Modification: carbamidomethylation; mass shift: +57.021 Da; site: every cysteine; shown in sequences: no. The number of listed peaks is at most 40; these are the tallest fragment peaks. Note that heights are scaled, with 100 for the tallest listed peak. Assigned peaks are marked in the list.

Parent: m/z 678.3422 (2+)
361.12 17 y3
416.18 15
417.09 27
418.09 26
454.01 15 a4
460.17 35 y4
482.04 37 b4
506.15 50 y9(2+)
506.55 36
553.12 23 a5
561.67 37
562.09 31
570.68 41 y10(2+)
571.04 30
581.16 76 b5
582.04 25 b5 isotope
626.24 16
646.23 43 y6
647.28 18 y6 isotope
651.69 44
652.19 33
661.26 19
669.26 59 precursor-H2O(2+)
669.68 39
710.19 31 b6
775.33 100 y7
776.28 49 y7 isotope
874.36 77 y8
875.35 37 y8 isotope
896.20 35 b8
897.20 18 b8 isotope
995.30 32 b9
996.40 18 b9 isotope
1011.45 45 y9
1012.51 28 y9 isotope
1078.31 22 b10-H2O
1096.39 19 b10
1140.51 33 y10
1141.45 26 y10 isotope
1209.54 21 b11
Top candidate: SQEHVEGEVTLK, firm
Mass error: -2.2 ppm
Explained intensity: 74%
Stretches of unproven order: S1-Q2, G7-E8

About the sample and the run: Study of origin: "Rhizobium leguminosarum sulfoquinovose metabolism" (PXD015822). Derived from Rhizobium cf. leguminosarum. Recorded for this sample: material: whole cell lysate; treatment: sulfoquinovose. Proteins were subjected to digestion with trypsin. Recorded with CID fragmentation (instrument: LTQ Orbitrap Elite). The fragment scans are low resolution (about ±0.5 m/z).